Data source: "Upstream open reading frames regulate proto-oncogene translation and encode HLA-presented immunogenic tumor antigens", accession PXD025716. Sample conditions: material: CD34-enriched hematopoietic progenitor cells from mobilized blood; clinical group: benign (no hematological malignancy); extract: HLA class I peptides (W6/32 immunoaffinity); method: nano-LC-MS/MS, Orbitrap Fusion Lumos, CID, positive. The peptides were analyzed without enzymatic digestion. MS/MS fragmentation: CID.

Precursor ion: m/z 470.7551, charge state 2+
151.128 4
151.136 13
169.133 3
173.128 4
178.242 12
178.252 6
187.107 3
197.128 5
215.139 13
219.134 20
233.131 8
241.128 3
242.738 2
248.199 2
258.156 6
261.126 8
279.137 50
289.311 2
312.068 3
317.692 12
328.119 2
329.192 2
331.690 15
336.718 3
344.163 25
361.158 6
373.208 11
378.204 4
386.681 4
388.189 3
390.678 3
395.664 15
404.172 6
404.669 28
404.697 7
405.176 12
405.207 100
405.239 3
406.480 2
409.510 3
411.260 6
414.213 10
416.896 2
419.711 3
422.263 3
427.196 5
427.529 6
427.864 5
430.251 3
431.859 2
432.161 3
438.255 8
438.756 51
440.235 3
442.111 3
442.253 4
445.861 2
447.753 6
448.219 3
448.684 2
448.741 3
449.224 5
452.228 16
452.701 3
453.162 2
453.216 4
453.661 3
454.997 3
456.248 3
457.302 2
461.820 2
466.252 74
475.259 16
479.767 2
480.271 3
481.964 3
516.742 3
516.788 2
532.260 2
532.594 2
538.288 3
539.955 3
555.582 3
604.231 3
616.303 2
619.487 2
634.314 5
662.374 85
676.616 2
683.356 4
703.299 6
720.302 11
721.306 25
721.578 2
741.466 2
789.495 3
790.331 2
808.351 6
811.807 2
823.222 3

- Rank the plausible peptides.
  TRAHPVM(+15.99)L (prob. 99%)

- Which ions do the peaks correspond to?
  {"279.14": "y2", "378.20": "y3", "475.26": "y4", "683.36": "y6", "258.16": "b2", "329.19": "b3", "466.25": "b4", "662.37": "b6", "331.69": "b6^2+", "405.21": "b7^2+", "215.14": "y2-CH4SO", "261.13": "y2-H2O", "411.26": "y4-CH4SO", "241.13": "b2-NH3", "449.22": "b4-NH3", "438.26": "a4", "438.76": "precursor-CH4SO^2+", "169.13": "int PV-CO", "197.13": "int PV", "344.16": "int PVM(+15.99)"}

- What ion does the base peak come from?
  The m/z 405.207 peak is b7^2+, meaning the first 7 residues (TRAHPVM), charge 2+.